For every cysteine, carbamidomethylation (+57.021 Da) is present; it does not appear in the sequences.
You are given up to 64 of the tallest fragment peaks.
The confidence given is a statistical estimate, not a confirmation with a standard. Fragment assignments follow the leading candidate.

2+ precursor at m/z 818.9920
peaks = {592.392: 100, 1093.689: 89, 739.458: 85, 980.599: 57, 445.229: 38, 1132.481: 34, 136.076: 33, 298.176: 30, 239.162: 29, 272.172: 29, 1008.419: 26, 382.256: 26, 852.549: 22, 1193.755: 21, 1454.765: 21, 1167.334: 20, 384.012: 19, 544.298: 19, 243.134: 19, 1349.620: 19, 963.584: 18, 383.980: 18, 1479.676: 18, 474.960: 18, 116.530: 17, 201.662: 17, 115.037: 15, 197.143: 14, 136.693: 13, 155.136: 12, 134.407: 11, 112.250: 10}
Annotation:
mz,ion
382.256,y3 +NIK(+8)
592.392,y5 +PI
739.458,y6 +F
852.549,y7 +L
980.599,y8 +Q
1093.689,y9 +L
445.229,b4
544.298,b5 +V
963.584,y8-NH3
298.176,b3-H2O
243.134,internal LE
Best match: TTLEVLQLFPINIK(+8), 0.99
Modified residues: a heavy SILAC label on K14
Calculated monoisotopic mass: 1635.9691 Da
Mass error: +0.2 ppm
Share of listed intensity explained: 55%
Backbone bonds with an ion: 7 of 13
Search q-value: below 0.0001
Source protein: E3 ubiquitin-protein ligase UBR4 (UBR4, Q5T4S7)
Precursor neutral mass: 1635.969 Da
Order not fixed by the main ion series: T1-E4, P10-I11, N12-K14

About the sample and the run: Species sampled: Homo sapiens. Sample details: strain: Jurkat T cells with heavy-labelled Raji B cells; material: PD-1-OST affinity-purified complexes from cell lysate; extract: Strep-Tactin affinity purification. Peptides were produced with trypsin as the protease. Instrument for these spectra: Orbitrap Fusion Lumos. Processing: isotope clusters collapsed and converted to charge 1; other peaks left as measured.